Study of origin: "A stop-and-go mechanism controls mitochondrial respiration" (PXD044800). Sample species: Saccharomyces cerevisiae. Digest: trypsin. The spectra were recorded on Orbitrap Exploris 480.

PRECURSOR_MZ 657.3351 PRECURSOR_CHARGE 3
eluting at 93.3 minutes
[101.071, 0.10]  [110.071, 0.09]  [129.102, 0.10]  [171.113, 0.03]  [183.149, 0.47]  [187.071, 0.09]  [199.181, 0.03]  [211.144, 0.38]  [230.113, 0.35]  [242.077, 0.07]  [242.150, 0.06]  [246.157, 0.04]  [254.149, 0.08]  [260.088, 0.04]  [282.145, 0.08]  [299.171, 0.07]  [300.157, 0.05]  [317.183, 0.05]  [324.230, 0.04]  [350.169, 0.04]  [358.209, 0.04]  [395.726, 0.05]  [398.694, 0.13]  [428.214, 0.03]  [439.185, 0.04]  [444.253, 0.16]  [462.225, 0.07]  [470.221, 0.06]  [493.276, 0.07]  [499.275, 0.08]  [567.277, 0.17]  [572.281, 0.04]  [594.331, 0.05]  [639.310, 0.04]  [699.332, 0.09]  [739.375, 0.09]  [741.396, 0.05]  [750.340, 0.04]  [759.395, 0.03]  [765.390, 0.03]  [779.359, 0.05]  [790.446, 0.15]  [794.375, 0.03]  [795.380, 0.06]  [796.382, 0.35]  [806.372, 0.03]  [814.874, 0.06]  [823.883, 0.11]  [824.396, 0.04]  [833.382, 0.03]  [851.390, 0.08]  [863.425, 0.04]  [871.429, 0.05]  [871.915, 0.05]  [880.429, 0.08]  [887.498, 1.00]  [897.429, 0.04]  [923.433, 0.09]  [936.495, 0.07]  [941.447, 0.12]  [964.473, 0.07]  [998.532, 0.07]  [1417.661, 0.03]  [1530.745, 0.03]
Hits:
1. PLLGPTLEDHTPPEDKPN [99%]
Modified residues: none | Theoretical neutral mass: 1968.9793 Da | Share of listed intensity explained: 43% | Bond coverage: 9 of 17 | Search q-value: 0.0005 | From protein: Cytochrome b-c1 complex subunit 10, mitochondrial (QCR10, P37299) | Taxon: Saccharomyces cerevisiae | Cleavage: one end was not made by the enzyme
Ions assigned:
[101.071, 0.10][n/a]  [110.071, 0.09][imm(H)]  [129.102, 0.10][n/a]  [171.113, 0.03][n/a]  [183.149, 0.47][a_2]  [187.071, 0.09][n/a]  [199.181, 0.03][n/a]  [211.144, 0.38][b_2]  [230.113, 0.35][y_2]  [242.077, 0.07][n/a]  [242.150, 0.06][n/a]  [246.157, 0.04][n/a]  [254.149, 0.08][n/a]  [260.088, 0.04][n/a]  [282.145, 0.08][n/a]  [299.171, 0.07][n/a]  [300.157, 0.05][n/a]  [317.183, 0.05][n/a]  [324.230, 0.04][b_3]  [350.169, 0.04][y_6 2+]  [358.209, 0.04][y_3]  [395.726, 0.05][n/a]  [398.694, 0.13][y_7 2+]  [428.214, 0.03][n/a]  [439.185, 0.04][int. PPED]  [444.253, 0.16][n/a]  [462.225, 0.07][n/a]  [470.221, 0.06][n/a]  [493.276, 0.07][n/a]  [499.275, 0.08][n/a]  [567.277, 0.17][int. PPEDK]  [572.281, 0.04][n/a]  [594.331, 0.05][n/a]  [639.310, 0.04][n/a]  [699.332, 0.09][y_6]  [739.375, 0.09][n/a]  [741.396, 0.05][n/a]  [750.340, 0.04][n/a]  [759.395, 0.03][n/a]  [765.390, 0.03][n/a]  [779.359, 0.05][y_7-NH3]  [790.446, 0.15][n/a]  [794.375, 0.03][n/a]  [795.380, 0.06][y_14 2+]  [796.382, 0.35][y_7]  [806.372, 0.03][n/a]  [814.874, 0.06][y_15-H2O 2+]  [823.883, 0.11][y_15 2+]  [824.396, 0.04][n/a]  [833.382, 0.03][n/a]  [851.390, 0.08][n/a]  [863.425, 0.04][n/a]  [871.429, 0.05][y_16-H2O 2+]  [871.915, 0.05][y_16-NH3 2+]  [880.429, 0.08][y_16 2+]  [887.498, 1.00][n/a]  [897.429, 0.04][y_8]  [923.433, 0.09][n/a]  [936.495, 0.07][b_9]  [941.447, 0.12][n/a]  [964.473, 0.07][n/a]  [998.532, 0.07][n/a]  [1417.661, 0.03][n/a]  [1530.745, 0.03][n/a]